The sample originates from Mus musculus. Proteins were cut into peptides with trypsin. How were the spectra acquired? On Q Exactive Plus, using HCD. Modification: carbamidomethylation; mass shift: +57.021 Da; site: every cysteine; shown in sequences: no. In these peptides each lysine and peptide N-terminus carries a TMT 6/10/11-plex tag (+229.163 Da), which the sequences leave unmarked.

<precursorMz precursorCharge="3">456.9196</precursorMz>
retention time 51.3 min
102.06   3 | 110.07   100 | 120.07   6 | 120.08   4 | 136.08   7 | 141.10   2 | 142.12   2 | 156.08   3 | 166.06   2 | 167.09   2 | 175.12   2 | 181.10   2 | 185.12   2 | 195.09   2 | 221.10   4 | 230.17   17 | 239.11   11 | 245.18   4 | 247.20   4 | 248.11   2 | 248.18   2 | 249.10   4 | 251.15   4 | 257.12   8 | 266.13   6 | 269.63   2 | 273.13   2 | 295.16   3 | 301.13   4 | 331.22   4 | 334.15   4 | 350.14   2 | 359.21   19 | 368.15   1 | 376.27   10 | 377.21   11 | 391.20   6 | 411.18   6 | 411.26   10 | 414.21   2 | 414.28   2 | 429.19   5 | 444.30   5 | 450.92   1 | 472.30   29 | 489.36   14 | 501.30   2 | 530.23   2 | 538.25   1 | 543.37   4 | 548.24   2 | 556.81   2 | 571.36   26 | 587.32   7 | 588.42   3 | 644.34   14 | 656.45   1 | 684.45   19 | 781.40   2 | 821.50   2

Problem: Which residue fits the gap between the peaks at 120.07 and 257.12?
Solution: The gap amounts to 137.05; the matching residue is histidine (H) at residue mass 137.06.

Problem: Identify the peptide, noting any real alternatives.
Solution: ELVLHYQHT
Confidence: 0.99

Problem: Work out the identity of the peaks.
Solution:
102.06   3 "y1-18" | 110.07   100 "imm H" | 120.07   6 "y1" | 120.08   4 "none" | 136.08   7 "imm Y" | 141.10   2 "none" | 142.12   2 "none" | 156.08   3 "none" | 166.06   2 "none" | 167.09   2 "none" | 175.12   2 "none" | 181.10   2 "none" | 185.12   2 "none" | 195.09   2 "none" | 221.10   4 "none" | 230.17   17 "intact tag" | 239.11   11 "y2-18" | 245.18   4 "none" | 247.20   4 "none" | 248.11   2 "none" | 248.18   2 "none" | 249.10   4 "none" | 251.15   4 "int. LH" | 257.12   8 "y2" | 266.13   6 "int. QH" | 269.63   2 "none" | 273.13   2 "int. HY-28" | 295.16   3 "none" | 301.13   4 "int. HY" | 331.22   4 "a1" | 334.15   4 "y5-18^2" | 350.14   2 "none" | 359.21   19 "b1" | 368.15   1 "y3-17" | 376.27   10 "none" | 377.21   11 "none" | 391.20   6 "none" | 411.18   6 "none" | 411.26   10 "b5^2" | 414.21   2 "int. LHY" | 414.28   2 "none" | 429.19   5 "int. HYQ" | 444.30   5 "a2" | 450.92   1 "precursor-18^3" | 472.30   29 "b2" | 489.36   14 "none" | 501.30   2 "none" | 530.23   2 "y4-18" | 538.25   1 "none" | 543.37   4 "a3" | 548.24   2 "y4" | 556.81   2 "b7^2" | 571.36   26 "b3" | 587.32   7 "none" | 588.42   3 "none" | 644.34   14 "none" | 656.45   1 "a4" | 684.45   19 "b4" | 781.40   2 "none" | 821.50   2 "b5"

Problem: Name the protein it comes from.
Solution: Phosphatidylinositol 3-kinase regulatory subunit alpha (Pik3r1, P26450), residues 693 to 701.